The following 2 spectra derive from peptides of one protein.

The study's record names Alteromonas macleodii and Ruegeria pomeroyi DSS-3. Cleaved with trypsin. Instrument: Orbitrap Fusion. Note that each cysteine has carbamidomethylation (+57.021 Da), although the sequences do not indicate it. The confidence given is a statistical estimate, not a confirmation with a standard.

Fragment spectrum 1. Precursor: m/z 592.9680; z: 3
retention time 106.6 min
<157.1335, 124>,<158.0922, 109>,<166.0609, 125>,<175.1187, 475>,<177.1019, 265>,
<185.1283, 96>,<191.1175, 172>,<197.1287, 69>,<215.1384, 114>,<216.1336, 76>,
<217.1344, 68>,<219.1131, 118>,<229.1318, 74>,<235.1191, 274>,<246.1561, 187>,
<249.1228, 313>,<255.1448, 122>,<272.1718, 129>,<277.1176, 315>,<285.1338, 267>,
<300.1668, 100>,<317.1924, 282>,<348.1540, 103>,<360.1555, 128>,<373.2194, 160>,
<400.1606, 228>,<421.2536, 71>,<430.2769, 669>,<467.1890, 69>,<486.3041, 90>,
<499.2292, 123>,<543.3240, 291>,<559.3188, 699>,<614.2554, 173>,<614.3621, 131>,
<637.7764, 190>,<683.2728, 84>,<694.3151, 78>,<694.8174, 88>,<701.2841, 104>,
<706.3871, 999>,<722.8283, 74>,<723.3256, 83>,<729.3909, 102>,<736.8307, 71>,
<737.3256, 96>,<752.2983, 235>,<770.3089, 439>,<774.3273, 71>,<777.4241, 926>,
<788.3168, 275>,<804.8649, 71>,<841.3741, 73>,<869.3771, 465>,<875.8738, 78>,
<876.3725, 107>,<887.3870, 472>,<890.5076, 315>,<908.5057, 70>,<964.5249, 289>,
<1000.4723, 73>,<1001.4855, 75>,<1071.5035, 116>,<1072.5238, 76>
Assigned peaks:
- y1 +R, 175.1187
- y2 +A, 246.1561
- y3 +A, 317.1924
- y4 +I, 430.2769
- y5 +E, 559.3188
- y6 +F, 706.3871
- y7 +A, 777.4241
- y8 +L, 890.5076
- b2 +FH, 285.1338
- b3 +D, 400.1606
- b4 +V, 499.2292
- b5 +D, 614.2554
- b6 +S, 701.2841
- b7 +S, 788.3168
- b8 +V, 887.3870
- b9 +L, 1000.4723
- b10 +A, 1071.5035
- y1-NH3, 158.0922
- y2-NH3, 229.1318
- y3-NH3, 300.1668
- b6-H2O, 683.2728
- b7-H2O, 770.3089
- b8-H2O, 869.3771
- internal LA-CO, 157.1335
- internal LA, 185.1283
- internal AF-CO, 191.1175
- internal AF, 219.1131
- internal FE-CO, 249.1228
- internal FE, 277.1176
- internal AFE, 348.1540
- internal HDVD, 467.1890
Putative IDs:
* FHDVDSSVLAFEIAAR (prob. 99%)

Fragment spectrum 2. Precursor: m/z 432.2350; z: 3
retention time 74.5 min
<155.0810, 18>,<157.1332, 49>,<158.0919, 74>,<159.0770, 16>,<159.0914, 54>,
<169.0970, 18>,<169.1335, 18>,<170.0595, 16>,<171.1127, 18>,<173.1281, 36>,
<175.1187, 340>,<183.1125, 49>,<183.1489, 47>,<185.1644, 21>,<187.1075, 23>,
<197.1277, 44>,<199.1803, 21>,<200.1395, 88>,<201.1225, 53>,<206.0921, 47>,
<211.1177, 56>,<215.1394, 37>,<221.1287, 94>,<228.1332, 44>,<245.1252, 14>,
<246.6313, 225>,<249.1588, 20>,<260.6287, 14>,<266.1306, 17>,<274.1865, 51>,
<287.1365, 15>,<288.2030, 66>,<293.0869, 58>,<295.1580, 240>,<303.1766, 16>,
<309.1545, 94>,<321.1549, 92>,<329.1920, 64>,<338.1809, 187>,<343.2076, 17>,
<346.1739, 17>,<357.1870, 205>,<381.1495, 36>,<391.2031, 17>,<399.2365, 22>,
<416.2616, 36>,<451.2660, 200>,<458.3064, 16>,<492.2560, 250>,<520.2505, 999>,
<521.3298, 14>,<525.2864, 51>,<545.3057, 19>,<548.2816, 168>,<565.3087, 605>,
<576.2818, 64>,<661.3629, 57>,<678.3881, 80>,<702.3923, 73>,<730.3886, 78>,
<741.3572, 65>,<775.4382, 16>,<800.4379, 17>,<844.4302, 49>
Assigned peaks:
- y1 +R, 175.1187
- y2 +Y, 338.1809
- y3 +L, 451.2660
- y4 +N, 565.3087
- y5 +L, 678.3881
- y6 +P, 775.4382
- b3 +ARE, 357.1870
- b4 +Y, 520.2505
- b4++, 260.6287
- b5++ +P, 309.1545
- b6 +L, 730.3886
- b7 +N, 844.4302
- y1-NH3, 158.0919
- y2-NH3, 321.1549
- y4-NH3, 548.2816
- y5-NH3, 661.3629
- b2-NH3, 211.1177
- a3, 329.1920
- a4, 492.2560
- a6, 702.3923
- internal LN-CO, 200.1395
- internal LN, 228.1332
Putative IDs:
* AREYPLNLYR (prob. 99%)

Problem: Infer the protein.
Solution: Elongation factor G (fusA, Q5LMR4, Ruegeria pomeroyi).

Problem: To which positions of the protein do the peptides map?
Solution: AREYPLNLYR (2-11), FHDVDSSVLAFEIAAR (585-600).

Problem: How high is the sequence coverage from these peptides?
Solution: The coverage comes to 26 of 705 residues, or 4%.